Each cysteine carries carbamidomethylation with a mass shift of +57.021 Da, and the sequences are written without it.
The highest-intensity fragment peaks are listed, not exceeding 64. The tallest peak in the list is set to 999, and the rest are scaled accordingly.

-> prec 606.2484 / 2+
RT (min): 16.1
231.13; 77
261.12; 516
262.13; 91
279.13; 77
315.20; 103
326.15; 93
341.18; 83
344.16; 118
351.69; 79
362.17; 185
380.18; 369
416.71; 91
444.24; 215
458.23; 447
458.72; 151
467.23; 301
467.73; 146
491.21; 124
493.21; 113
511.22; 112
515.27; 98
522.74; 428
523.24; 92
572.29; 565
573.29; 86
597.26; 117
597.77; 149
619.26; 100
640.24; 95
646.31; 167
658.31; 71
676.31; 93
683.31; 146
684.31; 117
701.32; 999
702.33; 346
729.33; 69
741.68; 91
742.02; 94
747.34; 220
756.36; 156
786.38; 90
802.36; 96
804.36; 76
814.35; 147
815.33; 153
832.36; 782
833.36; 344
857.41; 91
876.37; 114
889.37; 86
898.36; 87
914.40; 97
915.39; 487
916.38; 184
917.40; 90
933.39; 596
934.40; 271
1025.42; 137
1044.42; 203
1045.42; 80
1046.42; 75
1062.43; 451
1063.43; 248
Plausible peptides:
* DAKEQEMTEM: 0.99
Modifications: none
Formula: C47H78N12O21S2
Theoretical neutral mass: 1210.4846 Da
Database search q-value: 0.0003
Protein match: Lamin-B2 (LMNB2, Q03252)
Position in protein: 354-363
Organism: Homo sapiens
Measured neutral mass: 1210.482 Da
Peptide ends: one end was not made by the enzyme
Assignments:
261.12  y2-H2O
279.13  y2
315.20  b3
362.17  y3-H2O
380.18  y3
444.24  b4
467.23  b8++
493.21  y4-H2O
511.22  y4
572.29  b5
573.29  b5 iso1
597.26  parent-H2O++
640.24  y5
683.31  b6-H2O
701.32  b6
702.33  b6 iso1
804.36  a7
814.35  b7-H2O
815.33  b7-NH3
832.36  b7
833.36  b7 iso1
915.39  b8-H2O
933.39  b8
934.40  b8 iso1
1025.42  y8
1044.42  b9-H2O
1062.43  b9
1063.43  b9 iso1

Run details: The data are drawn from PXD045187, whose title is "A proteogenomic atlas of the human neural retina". Origin (species): Homo sapiens. The sample: material: neural retina; clinical group: healthy (no visual impairment). The proteins underwent chymotrypsin digestion. Source instrument: timsTOF Pro 2. Fragment m/z values are accurate only to about 0.5.